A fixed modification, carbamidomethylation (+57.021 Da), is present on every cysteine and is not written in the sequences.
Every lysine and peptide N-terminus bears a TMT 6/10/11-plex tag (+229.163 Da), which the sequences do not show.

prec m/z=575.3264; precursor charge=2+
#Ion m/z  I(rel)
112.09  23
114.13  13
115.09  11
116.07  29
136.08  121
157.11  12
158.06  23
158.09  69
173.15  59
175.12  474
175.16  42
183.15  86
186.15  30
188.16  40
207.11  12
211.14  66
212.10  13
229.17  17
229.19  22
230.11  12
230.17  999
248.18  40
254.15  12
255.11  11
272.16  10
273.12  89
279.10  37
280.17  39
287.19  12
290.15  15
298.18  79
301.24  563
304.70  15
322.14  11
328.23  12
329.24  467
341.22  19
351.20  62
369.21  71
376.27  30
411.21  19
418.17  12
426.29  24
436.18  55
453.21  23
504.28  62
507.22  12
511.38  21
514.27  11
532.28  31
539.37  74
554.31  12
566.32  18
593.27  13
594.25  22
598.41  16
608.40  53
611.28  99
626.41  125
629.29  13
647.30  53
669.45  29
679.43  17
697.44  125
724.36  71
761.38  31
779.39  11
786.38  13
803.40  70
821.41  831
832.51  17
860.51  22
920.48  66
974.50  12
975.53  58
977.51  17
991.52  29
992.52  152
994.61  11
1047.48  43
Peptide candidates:
* VPLSAYDR (99%)
Error: -0.9 ppm
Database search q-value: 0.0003
Protein match: Serine/arginine repetitive matrix protein 2 (Srrm2, Q8BTI8)
Protein positions: 2338-2345
Measured neutral mass: 1148.638 Da
Fragment assignments: 112.09 R-NH3 immonium, 136.08 Y immonium, 157.11 y1-H2O, 158.09 y1-NH3, 175.12 y1, 183.15 int PL-CO, 211.14 int PL, 230.17 whole tag, 254.15 int LSA-H2O, 272.16 int LSA, 273.12 y2-NH3, 279.10 int YD, 280.17 int PLS-H2O, 290.15 y2, 298.18 int PLS, 301.24 a1, 322.14 int SAY, 329.24 b1, 369.21 int PLSA, 411.21 y7++, 426.29 b2, 436.18 y3-NH3, 453.21 y3, 507.22 y4-NH3, 511.38 a3, 532.28 int PLSAY, 539.37 b3, 566.32 precursor-H2O++, 593.27 y5-H2O, 594.25 y5-NH3, 598.41 a4, 608.40 b4-H2O, 611.28 y5, 626.41 b4, 647.30 int PLSAYD, 669.45 a5, 679.43 b5-H2O, 697.44 b5, 724.36 y6, 803.40 y7-H2O, 821.41 y7, 832.51 a6, 860.51 b6, 975.53 b7

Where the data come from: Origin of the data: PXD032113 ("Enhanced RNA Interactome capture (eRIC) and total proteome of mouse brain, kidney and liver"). The biological source of the sample is Mus musculus. The sample: strain: C57BL/6J; genotype: wild type. Digestion enzyme: trypsin. What were the spectra measured on? Orbitrap Fusion Lumos.